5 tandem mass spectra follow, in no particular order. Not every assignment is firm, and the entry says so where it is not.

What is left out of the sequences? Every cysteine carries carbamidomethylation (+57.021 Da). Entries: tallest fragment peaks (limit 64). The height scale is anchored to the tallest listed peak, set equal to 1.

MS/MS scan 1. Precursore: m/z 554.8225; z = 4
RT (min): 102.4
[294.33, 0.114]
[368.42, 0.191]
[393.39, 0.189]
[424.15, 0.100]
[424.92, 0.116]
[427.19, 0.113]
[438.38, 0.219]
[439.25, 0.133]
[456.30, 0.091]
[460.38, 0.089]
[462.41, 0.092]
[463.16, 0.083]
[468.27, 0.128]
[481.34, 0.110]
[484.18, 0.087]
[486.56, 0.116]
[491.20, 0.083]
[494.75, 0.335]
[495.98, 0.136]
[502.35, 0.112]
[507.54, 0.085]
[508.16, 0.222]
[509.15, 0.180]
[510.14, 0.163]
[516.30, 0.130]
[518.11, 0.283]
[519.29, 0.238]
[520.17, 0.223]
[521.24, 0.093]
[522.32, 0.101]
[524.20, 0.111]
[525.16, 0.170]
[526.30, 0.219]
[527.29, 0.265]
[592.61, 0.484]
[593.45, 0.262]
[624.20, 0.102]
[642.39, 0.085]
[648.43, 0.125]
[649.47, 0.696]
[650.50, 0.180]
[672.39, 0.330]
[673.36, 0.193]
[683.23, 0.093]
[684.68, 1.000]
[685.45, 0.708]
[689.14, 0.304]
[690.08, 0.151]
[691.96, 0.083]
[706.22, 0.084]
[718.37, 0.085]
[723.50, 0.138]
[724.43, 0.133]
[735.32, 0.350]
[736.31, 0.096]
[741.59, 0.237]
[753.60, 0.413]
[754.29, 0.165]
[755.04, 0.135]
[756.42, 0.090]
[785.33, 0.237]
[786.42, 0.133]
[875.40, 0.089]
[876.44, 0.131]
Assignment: unassigned
Observed mass: 2215.261 Da

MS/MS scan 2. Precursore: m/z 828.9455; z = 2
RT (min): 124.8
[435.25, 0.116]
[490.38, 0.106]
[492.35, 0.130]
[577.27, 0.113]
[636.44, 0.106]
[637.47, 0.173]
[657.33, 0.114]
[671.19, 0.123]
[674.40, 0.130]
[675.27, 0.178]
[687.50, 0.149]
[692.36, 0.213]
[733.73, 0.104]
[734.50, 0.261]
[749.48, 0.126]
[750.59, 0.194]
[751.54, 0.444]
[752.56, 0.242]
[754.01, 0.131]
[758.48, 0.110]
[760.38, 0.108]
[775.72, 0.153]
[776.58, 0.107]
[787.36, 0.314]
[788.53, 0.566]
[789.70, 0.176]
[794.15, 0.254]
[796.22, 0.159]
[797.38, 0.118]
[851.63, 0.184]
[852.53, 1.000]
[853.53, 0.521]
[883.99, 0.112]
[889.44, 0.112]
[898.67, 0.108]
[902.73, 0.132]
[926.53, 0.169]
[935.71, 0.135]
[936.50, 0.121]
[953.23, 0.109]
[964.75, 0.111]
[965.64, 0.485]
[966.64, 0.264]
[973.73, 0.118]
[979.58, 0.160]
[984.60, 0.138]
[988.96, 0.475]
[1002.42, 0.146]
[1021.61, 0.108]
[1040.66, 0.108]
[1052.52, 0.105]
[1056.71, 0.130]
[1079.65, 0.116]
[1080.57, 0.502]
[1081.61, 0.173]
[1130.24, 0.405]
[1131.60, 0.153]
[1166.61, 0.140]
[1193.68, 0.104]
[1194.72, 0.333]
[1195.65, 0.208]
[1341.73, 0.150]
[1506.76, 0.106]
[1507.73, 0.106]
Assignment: LSDFNDITNM[+15.9949]LLLK[+4.0251], 0.99
Bond coverage: 9 of 13; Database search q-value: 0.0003; Species: Homo sapiens; Observed mass: 1655.876 Da
Annotated peaks:
[435.25, 0.116] (a4)
[490.38, 0.106] (y4)
[492.35, 0.130] (?)
[577.27, 0.113] (b5)
[636.44, 0.106] (?)
[637.47, 0.173] (y5)
[657.33, 0.114] (?)
[671.19, 0.123] (?)
[674.40, 0.130] (b6-H2O)
[675.27, 0.178] (b6-NH3)
[687.50, 0.149] (?)
[692.36, 0.213] (b6)
[733.73, 0.104] (?)
[734.50, 0.261] (y6-NH3)
[749.48, 0.126] (?)
[750.59, 0.194] (?)
[751.54, 0.444] (y6)
[752.56, 0.242] (y6 isotope)
[754.01, 0.131] (?)
[758.48, 0.110] (?)
[760.38, 0.108] (?)
[775.72, 0.153] (?)
[776.58, 0.107] (?)
[787.36, 0.314] (b7-H2O)
[788.53, 0.566] (?)
[789.70, 0.176] (?)
[794.15, 0.254] (?)
[796.22, 0.159] (?)
[797.38, 0.118] (?)
[851.63, 0.184] (?)
[852.53, 1.000] (y7)
[853.53, 0.521] (y7 isotope)
[883.99, 0.112] (?)
[889.44, 0.112] (b8-NH3)
[898.67, 0.108] (?)
[902.73, 0.132] (?)
[926.53, 0.169] (?)
[935.71, 0.135] (?)
[936.50, 0.121] (?)
[953.23, 0.109] (?)
[964.75, 0.111] (?)
[965.64, 0.485] (y8)
[966.64, 0.264] (y8 isotope)
[973.73, 0.118] (?)
[979.58, 0.160] (?)
[984.60, 0.138] (?)
[988.96, 0.475] (?)
[1002.42, 0.146] (b9-H2O)
[1021.61, 0.108] (?)
[1040.66, 0.108] (?)
[1052.52, 0.105] (?)
[1056.71, 0.130] (?)
[1079.65, 0.116] (?)
[1080.57, 0.502] (y9)
[1081.61, 0.173] (y9 isotope)
[1130.24, 0.405] (?)
[1131.60, 0.153] (?)
[1166.61, 0.140] (?)
[1193.68, 0.104] (?)
[1194.72, 0.333] (y10)
[1195.65, 0.208] (y10 isotope)
[1341.73, 0.150] (y11)
[1506.76, 0.106] (b13)
[1507.73, 0.106] (b13 isotope)

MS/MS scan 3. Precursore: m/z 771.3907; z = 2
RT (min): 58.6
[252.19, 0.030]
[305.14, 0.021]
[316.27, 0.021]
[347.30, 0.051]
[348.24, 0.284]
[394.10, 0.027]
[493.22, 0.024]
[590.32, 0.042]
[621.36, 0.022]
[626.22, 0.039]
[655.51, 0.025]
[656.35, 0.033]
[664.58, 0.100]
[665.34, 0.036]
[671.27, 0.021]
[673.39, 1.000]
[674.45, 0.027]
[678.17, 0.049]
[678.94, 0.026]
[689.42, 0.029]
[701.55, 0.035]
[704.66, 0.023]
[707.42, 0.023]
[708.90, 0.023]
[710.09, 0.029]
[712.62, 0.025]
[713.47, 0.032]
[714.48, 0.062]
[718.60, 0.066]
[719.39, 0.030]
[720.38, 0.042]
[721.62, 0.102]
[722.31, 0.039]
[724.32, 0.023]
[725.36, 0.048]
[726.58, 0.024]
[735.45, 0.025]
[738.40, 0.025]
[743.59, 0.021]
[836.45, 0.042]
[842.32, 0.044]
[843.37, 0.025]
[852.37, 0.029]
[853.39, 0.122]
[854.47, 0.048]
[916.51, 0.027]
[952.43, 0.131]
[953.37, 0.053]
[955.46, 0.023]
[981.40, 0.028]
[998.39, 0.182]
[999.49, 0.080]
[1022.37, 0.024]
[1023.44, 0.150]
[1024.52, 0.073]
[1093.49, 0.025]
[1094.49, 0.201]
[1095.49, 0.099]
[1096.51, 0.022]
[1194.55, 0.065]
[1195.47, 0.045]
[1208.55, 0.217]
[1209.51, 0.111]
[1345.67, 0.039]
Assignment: VPHNAAVQVYDYR[+10.0083], 0.99
Bond coverage: 10 of 12; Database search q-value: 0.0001; Species: Homo sapiens; Observed mass: 1540.767 Da
Annotated peaks:
[252.19, 0.030] (?)
[305.14, 0.021] (?)
[316.27, 0.021] (b3-H2O)
[347.30, 0.051] (?)
[348.24, 0.284] (y2)
[394.10, 0.027] (?)
[493.22, 0.024] (?)
[590.32, 0.042] (b6)
[621.36, 0.022] (?)
[626.22, 0.039] (y4)
[655.51, 0.025] (?)
[656.35, 0.033] (?)
[664.58, 0.100] (y11-H2O(2+))
[665.34, 0.036] (?)
[671.27, 0.021] (b7-H2O)
[673.39, 1.000] (y11(2+))
[674.45, 0.027] (?)
[678.17, 0.049] (?)
[678.94, 0.026] (?)
[689.42, 0.029] (b7)
[701.55, 0.035] (?)
[704.66, 0.023] (?)
[707.42, 0.023] (?)
[708.90, 0.023] (?)
[710.09, 0.029] (?)
[712.62, 0.025] (?)
[713.47, 0.032] (?)
[714.48, 0.062] (?)
[718.60, 0.066] (?)
[719.39, 0.030] (?)
[720.38, 0.042] (?)
[721.62, 0.102] (y12(2+))
[722.31, 0.039] (?)
[724.32, 0.023] (?)
[725.36, 0.048] (y5)
[726.58, 0.024] (?)
[735.45, 0.025] (?)
[738.40, 0.025] (?)
[743.59, 0.021] (?)
[836.45, 0.042] (?)
[842.32, 0.044] (?)
[843.37, 0.025] (?)
[852.37, 0.029] (?)
[853.39, 0.122] (y6)
[854.47, 0.048] (y6 isotope)
[916.51, 0.027] (b9)
[952.43, 0.131] (y7)
[953.37, 0.053] (y7 isotope)
[955.46, 0.023] (?)
[981.40, 0.028] (?)
[998.39, 0.182] (?)
[999.49, 0.080] (?)
[1022.37, 0.024] (?)
[1023.44, 0.150] (y8)
[1024.52, 0.073] (y8 isotope)
[1093.49, 0.025] (?)
[1094.49, 0.201] (y9)
[1095.49, 0.099] (y9 isotope)
[1096.51, 0.022] (?)
[1194.55, 0.065] (b11)
[1195.47, 0.045] (b11 isotope)
[1208.55, 0.217] (y10)
[1209.51, 0.111] (y10 isotope)
[1345.67, 0.039] (y11)

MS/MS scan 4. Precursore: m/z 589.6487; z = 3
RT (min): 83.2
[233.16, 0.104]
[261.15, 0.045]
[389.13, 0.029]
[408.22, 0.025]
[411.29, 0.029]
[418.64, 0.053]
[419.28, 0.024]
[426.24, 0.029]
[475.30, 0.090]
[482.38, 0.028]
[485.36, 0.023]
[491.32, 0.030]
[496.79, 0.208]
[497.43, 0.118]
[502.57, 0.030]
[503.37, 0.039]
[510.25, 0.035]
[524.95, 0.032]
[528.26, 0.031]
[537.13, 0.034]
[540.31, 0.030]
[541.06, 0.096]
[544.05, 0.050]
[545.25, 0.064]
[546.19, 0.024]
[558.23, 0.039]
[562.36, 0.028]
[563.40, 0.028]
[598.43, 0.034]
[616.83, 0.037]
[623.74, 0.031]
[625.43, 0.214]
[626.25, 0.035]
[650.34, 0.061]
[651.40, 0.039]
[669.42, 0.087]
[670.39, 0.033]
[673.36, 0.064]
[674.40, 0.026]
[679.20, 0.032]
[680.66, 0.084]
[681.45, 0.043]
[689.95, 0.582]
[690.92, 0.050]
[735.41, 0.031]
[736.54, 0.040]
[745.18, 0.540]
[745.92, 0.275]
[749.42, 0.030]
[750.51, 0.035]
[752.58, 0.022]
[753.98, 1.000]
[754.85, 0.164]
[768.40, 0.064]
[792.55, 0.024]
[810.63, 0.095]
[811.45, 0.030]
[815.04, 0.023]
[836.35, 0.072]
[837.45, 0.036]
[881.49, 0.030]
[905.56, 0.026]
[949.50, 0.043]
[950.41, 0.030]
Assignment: FLQESNVLYQHNLR[+6.0201], 0.99
Bond coverage: 9 of 13; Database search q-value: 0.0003; Species: Homo sapiens; Observed mass: 1765.924 Da
Annotated peaks:
[233.16, 0.104] (a2)
[261.15, 0.045] (b2)
[389.13, 0.029] (b3)
[408.22, 0.025] (y3)
[411.29, 0.029] (?)
[418.64, 0.053] (?)
[419.28, 0.024] (?)
[426.24, 0.029] (?)
[475.30, 0.090] (y7(2+))
[482.38, 0.028] (?)
[485.36, 0.023] (?)
[491.32, 0.030] (?)
[496.79, 0.208] (?)
[497.43, 0.118] (?)
[502.57, 0.030] (?)
[503.37, 0.039] (?)
[510.25, 0.035] (?)
[524.95, 0.032] (?)
[528.26, 0.031] (y4-NH3)
[537.13, 0.034] (?)
[540.31, 0.030] (?)
[541.06, 0.096] (?)
[544.05, 0.050] (?)
[545.25, 0.064] (y4)
[546.19, 0.024] (y4 isotope)
[558.23, 0.039] (?)
[562.36, 0.028] (?)
[563.40, 0.028] (?)
[598.43, 0.034] (?)
[616.83, 0.037] (?)
[623.74, 0.031] (?)
[625.43, 0.214] (y10(2+))
[626.25, 0.035] (?)
[650.34, 0.061] (?)
[651.40, 0.039] (?)
[669.42, 0.087] (?)
[670.39, 0.033] (?)
[673.36, 0.064] (y5)
[674.40, 0.026] (y5 isotope)
[679.20, 0.032] (?)
[680.66, 0.084] (b11(2+))
[681.45, 0.043] (?)
[689.95, 0.582] (y11(2+))
[690.92, 0.050] (?)
[735.41, 0.031] (?)
[736.54, 0.040] (?)
[745.18, 0.540] (?)
[745.92, 0.275] (?)
[749.42, 0.030] (?)
[750.51, 0.035] (?)
[752.58, 0.022] (?)
[753.98, 1.000] (y12(2+))
[754.85, 0.164] (?)
[768.40, 0.064] (?)
[792.55, 0.024] (?)
[810.63, 0.095] (y13(2+))
[811.45, 0.030] (?)
[815.04, 0.023] (?)
[836.35, 0.072] (y6)
[837.45, 0.036] (y6 isotope)
[881.49, 0.030] (?)
[905.56, 0.026] (?)
[949.50, 0.043] (y7)
[950.41, 0.030] (y7 isotope)

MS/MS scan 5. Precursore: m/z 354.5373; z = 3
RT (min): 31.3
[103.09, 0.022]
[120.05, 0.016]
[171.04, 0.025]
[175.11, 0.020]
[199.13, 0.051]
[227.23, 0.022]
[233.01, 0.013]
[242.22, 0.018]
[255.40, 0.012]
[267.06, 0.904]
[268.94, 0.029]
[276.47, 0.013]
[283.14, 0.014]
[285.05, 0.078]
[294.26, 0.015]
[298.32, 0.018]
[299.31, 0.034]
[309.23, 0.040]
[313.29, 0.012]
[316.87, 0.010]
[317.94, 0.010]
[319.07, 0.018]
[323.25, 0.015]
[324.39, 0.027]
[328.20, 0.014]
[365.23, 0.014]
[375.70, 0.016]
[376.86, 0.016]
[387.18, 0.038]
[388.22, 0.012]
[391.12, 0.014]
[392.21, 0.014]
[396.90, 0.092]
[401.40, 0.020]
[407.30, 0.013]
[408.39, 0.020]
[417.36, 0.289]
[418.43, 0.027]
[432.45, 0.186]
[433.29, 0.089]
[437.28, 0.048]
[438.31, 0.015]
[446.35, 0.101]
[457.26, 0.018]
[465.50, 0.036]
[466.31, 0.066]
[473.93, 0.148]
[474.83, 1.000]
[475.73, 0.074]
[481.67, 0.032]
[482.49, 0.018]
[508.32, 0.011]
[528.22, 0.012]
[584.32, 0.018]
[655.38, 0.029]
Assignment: IGVHAFQQR[+6.0201], 0.99
Bond coverage: 6 of 8; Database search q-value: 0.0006; Species: Homo sapiens; Observed mass: 1060.590 Da
Annotated peaks:
[103.09, 0.022] (?)
[120.05, 0.016] (?)
[171.04, 0.025] (b2)
[175.11, 0.020] (?)
[199.13, 0.051] (?)
[227.23, 0.022] (?)
[233.01, 0.013] (?)
[242.22, 0.018] (?)
[255.40, 0.012] (?)
[267.06, 0.904] (?)
[268.94, 0.029] (?)
[276.47, 0.013] (?)
[283.14, 0.014] (?)
[285.05, 0.078] (?)
[294.26, 0.015] (?)
[298.32, 0.018] (?)
[299.31, 0.034] (?)
[309.23, 0.040] (y2)
[313.29, 0.012] (?)
[316.87, 0.010] (?)
[317.94, 0.010] (?)
[319.07, 0.018] (?)
[323.25, 0.015] (?)
[324.39, 0.027] (?)
[328.20, 0.014] (?)
[365.23, 0.014] (?)
[375.70, 0.016] (?)
[376.86, 0.016] (?)
[387.18, 0.038] (?)
[388.22, 0.012] (?)
[391.12, 0.014] (?)
[392.21, 0.014] (?)
[396.90, 0.092] (y6(2+))
[401.40, 0.020] (?)
[407.30, 0.013] (?)
[408.39, 0.020] (?)
[417.36, 0.289] (?)
[418.43, 0.027] (?)
[432.45, 0.186] (b8-H2O(2+))
[433.29, 0.089] (?)
[437.28, 0.048] (y3)
[438.31, 0.015] (y3 isotope)
[446.35, 0.101] (y7(2+))
[457.26, 0.018] (?)
[465.50, 0.036] (?)
[466.31, 0.066] (?)
[473.93, 0.148] (?)
[474.83, 1.000] (y8(2+))
[475.73, 0.074] (?)
[481.67, 0.032] (?)
[482.49, 0.018] (?)
[508.32, 0.011] (?)
[528.22, 0.012] (?)
[584.32, 0.018] (?)
[655.38, 0.029] (y5)

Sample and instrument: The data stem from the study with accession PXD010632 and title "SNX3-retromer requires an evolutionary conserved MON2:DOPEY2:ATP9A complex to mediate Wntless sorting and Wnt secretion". Derived from Homo sapiens. Conditions of this sample: strain: RPE-1; material: cell lysate; extract: GFP nanotrap immunoprecipitation; silac channels: GFP (light), GFP-SNX3 (medium), GFP-SNX12 (heavy). Enzyme: trypsin. The mass spectrometer used was LTQ Orbitrap Velos, with CID as the fragmentation method. Expect fragment mass errors of up to 0.5 m/z.